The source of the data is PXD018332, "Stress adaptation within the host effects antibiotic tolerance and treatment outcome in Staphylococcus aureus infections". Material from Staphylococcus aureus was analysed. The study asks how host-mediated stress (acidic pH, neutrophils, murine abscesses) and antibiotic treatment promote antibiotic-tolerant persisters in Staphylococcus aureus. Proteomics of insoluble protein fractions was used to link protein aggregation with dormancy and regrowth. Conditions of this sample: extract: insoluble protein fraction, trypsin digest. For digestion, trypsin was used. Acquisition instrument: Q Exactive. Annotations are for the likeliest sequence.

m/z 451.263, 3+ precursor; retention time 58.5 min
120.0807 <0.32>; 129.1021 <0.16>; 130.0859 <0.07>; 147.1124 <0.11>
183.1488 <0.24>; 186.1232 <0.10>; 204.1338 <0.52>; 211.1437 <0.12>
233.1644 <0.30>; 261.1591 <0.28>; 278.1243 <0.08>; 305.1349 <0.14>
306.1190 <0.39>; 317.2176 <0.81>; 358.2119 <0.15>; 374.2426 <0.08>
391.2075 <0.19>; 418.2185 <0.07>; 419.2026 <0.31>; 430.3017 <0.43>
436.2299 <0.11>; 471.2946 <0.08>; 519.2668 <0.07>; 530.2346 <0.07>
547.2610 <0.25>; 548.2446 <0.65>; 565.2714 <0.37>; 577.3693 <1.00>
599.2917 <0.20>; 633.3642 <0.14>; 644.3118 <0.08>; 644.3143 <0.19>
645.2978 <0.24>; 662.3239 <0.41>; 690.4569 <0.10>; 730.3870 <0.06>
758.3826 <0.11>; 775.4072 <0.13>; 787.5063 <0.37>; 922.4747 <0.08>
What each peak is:
ion	m/z
y_1	147.1124
y_2	204.1338
y_3	317.2176
y_4	430.3017
y_5	577.3693
y_6	690.4569
y_7	787.5063
b_4	436.2299
b_5	565.2714
b_6	662.3239
b_7	775.4072
b_8	922.4747
y_1-H2O	129.1021
y_1-NH3	130.0859
y_2-H2O	186.1232
b_3-H2O	305.1349
b_3-NH3	306.1190
b_4-H2O	418.2185
b_4-NH3	419.2026
b_5-H2O	547.2610
b_5-NH3	548.2446
b_6-H2O	644.3143
b_6-NH3	645.2978
b_7-NH3	758.3826
int. PI-CO	183.1488
int. PI	211.1437
int. IF-CO	233.1644
int. IF	261.1591
int. PIF	358.2119
int. IFI	374.2426
int. PIFI	471.2946
imm(F)	120.0807
Ranking: {"QGHLEPIFILGK": 0.99}
Modified residues: none
Share of listed intensity explained: 91%
Bonds covered: 8 of 11
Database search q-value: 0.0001
Measured neutral mass: 1350.767 Da
Order taken from the database: Q1-L4